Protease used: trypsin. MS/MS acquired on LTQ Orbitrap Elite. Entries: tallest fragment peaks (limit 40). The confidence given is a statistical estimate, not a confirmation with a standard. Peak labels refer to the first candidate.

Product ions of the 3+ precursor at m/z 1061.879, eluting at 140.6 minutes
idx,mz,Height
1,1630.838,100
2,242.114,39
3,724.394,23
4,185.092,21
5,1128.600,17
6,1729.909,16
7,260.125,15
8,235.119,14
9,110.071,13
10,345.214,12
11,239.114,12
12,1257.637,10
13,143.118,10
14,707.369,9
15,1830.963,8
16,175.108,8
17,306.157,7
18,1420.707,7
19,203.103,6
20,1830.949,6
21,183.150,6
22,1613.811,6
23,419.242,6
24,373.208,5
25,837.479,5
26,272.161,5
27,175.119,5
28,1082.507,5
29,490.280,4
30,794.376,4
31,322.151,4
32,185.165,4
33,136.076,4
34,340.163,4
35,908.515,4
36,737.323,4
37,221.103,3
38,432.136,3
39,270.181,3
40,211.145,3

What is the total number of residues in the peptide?
30 amino acid residues.

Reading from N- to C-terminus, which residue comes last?
The residue is arginine (R).

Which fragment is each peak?
175.119 y1 | 306.157 y2 | 419.242 y3 | 490.280 y4 | 724.394 y6 | 837.479 y7 | 908.515 y8 | 1128.600 y10 | 1257.637 y11 | 1420.707 y12 | 1630.838 y14 | 1729.909 y15 | 1830.963 y16 | 203.103 b2 | 260.125 b3 | 373.208 b4 | 707.369 y6-17 | 1613.811 y14-17 | 185.092 b2-18 | 242.114 b3-18 | 175.108 a2 | 345.214 a4 | 183.150 int. PI-28 | 211.145 int. PI | 221.103 int. TH-18 | 235.119 int. PH | 239.114 int. TH | 270.181 int. GIV | 272.161 int. TGI | 322.151 int. THT-18 | 340.163 int. THT | 110.071 imm H | 136.076 imm Y

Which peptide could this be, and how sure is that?
TTGIVLDSGDGVTHTVPIYEGYALPHAIMR, probability 99%